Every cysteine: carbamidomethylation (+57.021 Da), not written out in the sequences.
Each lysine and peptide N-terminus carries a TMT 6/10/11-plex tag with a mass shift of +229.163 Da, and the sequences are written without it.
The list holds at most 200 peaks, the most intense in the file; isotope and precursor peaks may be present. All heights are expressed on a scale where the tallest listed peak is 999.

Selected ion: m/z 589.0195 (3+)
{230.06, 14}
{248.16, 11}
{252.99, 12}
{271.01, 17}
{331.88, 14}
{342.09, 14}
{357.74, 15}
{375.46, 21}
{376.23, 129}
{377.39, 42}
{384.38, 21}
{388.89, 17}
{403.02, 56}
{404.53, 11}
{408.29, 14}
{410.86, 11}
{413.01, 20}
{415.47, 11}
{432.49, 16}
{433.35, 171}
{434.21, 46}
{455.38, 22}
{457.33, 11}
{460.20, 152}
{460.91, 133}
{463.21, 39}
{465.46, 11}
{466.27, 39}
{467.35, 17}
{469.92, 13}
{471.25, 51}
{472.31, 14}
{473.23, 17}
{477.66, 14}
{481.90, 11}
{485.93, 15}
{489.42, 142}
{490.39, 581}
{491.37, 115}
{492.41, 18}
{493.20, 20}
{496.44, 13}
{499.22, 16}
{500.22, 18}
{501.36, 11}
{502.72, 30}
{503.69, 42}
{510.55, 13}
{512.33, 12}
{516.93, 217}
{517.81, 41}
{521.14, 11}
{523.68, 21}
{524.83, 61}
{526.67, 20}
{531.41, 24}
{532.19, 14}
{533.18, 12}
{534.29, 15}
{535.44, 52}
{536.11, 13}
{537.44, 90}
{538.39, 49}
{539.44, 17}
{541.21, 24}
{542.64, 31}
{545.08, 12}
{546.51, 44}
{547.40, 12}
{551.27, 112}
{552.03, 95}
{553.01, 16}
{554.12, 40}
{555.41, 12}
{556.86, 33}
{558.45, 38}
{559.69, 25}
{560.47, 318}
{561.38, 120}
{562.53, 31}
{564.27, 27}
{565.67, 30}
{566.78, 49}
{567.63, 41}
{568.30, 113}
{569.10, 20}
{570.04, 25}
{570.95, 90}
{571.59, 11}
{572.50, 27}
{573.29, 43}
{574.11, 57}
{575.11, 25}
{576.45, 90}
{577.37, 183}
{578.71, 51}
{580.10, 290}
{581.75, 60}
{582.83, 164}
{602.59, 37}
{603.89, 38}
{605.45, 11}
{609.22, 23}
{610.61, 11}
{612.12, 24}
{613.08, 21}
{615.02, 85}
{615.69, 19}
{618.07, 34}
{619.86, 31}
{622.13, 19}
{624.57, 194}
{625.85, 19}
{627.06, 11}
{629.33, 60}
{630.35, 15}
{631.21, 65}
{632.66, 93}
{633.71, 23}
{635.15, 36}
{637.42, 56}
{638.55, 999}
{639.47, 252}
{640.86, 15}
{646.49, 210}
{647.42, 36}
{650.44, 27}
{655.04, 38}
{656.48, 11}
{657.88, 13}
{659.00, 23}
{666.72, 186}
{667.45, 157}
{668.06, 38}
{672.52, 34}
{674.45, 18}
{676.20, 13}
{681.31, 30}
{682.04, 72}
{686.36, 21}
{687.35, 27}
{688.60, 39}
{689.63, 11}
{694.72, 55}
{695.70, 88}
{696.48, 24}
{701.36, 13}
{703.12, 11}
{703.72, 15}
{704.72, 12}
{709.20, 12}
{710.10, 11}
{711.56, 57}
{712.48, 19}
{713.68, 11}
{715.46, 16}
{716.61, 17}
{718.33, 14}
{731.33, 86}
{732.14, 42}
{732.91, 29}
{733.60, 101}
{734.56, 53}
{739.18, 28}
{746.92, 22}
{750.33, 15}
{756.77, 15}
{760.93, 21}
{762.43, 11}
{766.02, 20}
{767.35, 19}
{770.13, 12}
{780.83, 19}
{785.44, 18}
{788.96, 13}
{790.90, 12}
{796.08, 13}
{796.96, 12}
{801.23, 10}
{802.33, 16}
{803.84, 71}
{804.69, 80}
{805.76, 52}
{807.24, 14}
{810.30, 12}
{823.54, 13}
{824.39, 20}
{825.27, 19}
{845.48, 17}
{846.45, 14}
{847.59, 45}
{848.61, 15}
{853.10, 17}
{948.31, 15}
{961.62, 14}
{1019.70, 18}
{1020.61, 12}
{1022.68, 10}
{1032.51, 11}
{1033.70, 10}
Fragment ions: y1 at 376.23, y1+i at 377.39, y2 at 433.35, y2+i at 434.21, b7^2 at 460.20, b2 at 466.27, b2+i at 467.35, y3 at 490.39, y3+i at 491.37, b8^2 at 516.93, b3 at 537.44, b9^2 at 560.47, b10-H2O^2 at 580.10, y11^2 at 615.02, b11^2 at 638.55, y5 at 646.49, y5+i at 647.42, y12^2 at 650.44, b13^2 at 695.70, y6 at 733.60, y6+i at 734.56, b6 at 804.69, b6+i at 805.76
Rank 1: VHAPGLN(deam)LSGVGGK 0.85
Modified residues: deamidation on N7
Chemical formula: C73[13C]8H135N19[15N]2O22
Share of listed intensity explained: 40%
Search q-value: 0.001
Species: Homo sapiens
Observed mass: 1764.037 Da

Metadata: Sample organism: Homo sapiens. Protease: trypsin. MS instrument: Orbitrap Fusion | fragmentation: CID. Fragment masses are of low resolution, good to about 0.5 m/z.